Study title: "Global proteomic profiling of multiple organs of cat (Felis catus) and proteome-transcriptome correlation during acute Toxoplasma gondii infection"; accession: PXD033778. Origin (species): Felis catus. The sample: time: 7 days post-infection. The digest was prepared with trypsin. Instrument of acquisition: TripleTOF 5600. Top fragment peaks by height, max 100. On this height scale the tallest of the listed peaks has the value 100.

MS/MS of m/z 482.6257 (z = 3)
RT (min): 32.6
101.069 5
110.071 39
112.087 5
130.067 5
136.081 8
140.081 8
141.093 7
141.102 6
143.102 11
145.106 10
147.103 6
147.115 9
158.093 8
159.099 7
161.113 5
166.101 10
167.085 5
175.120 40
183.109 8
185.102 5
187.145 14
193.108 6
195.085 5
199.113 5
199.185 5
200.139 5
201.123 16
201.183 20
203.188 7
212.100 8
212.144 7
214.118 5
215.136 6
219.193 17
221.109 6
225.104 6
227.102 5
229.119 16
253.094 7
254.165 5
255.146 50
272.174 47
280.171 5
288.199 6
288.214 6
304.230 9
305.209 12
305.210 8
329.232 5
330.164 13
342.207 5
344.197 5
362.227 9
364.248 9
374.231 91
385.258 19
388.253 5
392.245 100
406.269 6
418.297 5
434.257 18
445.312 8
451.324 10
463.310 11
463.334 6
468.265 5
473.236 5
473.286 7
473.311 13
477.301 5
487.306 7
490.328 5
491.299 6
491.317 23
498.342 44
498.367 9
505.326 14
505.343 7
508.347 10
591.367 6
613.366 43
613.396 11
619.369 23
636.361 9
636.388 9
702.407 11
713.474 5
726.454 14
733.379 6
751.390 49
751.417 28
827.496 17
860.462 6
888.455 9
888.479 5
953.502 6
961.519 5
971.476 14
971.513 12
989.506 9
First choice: [iTRAQ8plex]-SVQTLDIIPR
Certainty: 99%
Other possibilities: none in contention
Chemical formula: C57[13C]7H112N17[15N]O19
Theoretical neutral mass: 1444.8556 Da
Precursor error: -0.3 ppm
Matched intensity: 38%
Backbone bonds with an ion: 9 of 9
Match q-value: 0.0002
Interpreted peaks:
ion	m/z
immonium R-NH3	112.087
y_1-NH3	158.093
y_1	175.120
y_2-H2O	254.165
y_2-NH3	255.146
y_2	272.174
int. LDI	342.207
a_1	364.248
y_3	385.258
b_1	392.245
a_2	463.310
b_2-H2O	473.311
b_2	491.317
y_4	498.342
a_3	591.367
y_5	613.366
b_3	619.369
b_4-H2O	702.407
y_6	726.454
y_7	827.496